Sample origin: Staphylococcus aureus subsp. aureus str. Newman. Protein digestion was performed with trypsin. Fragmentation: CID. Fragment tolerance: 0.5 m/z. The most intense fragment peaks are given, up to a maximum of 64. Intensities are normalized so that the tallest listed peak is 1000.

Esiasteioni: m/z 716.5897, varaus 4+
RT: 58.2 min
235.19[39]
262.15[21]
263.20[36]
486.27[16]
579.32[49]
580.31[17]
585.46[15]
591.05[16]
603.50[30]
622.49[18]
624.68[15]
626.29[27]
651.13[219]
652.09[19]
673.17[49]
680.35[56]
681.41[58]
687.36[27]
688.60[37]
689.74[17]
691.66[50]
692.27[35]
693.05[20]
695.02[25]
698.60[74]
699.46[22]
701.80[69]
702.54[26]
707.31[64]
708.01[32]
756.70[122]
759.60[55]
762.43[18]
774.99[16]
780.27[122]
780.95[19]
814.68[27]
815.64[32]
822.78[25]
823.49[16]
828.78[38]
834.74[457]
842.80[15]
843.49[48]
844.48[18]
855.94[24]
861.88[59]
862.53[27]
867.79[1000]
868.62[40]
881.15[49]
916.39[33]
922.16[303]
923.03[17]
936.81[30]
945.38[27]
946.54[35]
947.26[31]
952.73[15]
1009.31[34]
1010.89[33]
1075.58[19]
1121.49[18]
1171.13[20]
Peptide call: VYVYAHLKQDQDTTNDKYTGMESR via the M+1 peak
ID confidence: 85%
Molecular formula: C123H188N34O43S; Bonds covered: 13 of 23; Observed mass: 2862.330 Da (M+1 peak)
Peak labels:
235.19[39] = a_2
262.15[21] = y_2
263.20[36] = b_2
486.27[16] = unassigned
579.32[49] = y_5
580.31[17] = y_5 M+1
585.46[15] = unassigned
591.05[16] = unassigned
603.50[30] = unassigned
622.49[18] = unassigned
624.68[15] = unassigned
626.29[27] = unassigned
651.13[219] = y_11^2
652.09[19] = unassigned
673.17[49] = unassigned
680.35[56] = y_6
681.41[58] = unassigned
687.36[27] = unassigned
688.60[37] = unassigned
689.74[17] = unassigned
691.66[50] = unassigned
692.27[35] = unassigned
693.05[20] = unassigned
695.02[25] = unassigned
698.60[74] = unassigned
699.46[22] = unassigned
701.80[69] = y_12^2
702.54[26] = unassigned
707.31[64] = unassigned
708.01[32] = unassigned
756.70[122] = y_19^3
759.60[55] = y_13^2
762.43[18] = unassigned
774.99[16] = unassigned
780.27[122] = y_20^3
780.95[19] = unassigned
814.68[27] = unassigned
815.64[32] = unassigned
822.78[25] = unassigned
823.49[16] = unassigned
828.78[38] = unassigned
834.74[457] = y_21^3
842.80[15] = unassigned
843.49[48] = y_7
844.48[18] = y_7 M+1
855.94[24] = unassigned
861.88[59] = unassigned
862.53[27] = unassigned
867.79[1000] = y_22^3 or b_22^3
868.62[40] = unassigned
881.15[49] = y_15^2
916.39[33] = unassigned
922.16[303] = y_23^3
923.03[17] = unassigned
936.81[30] = unassigned
945.38[27] = unassigned
946.54[35] = unassigned
947.26[31] = unassigned
952.73[15] = unassigned
1009.31[34] = unassigned
1010.89[33] = unassigned
1075.58[19] = unassigned
1121.49[18] = unassigned
1171.13[20] = unassigned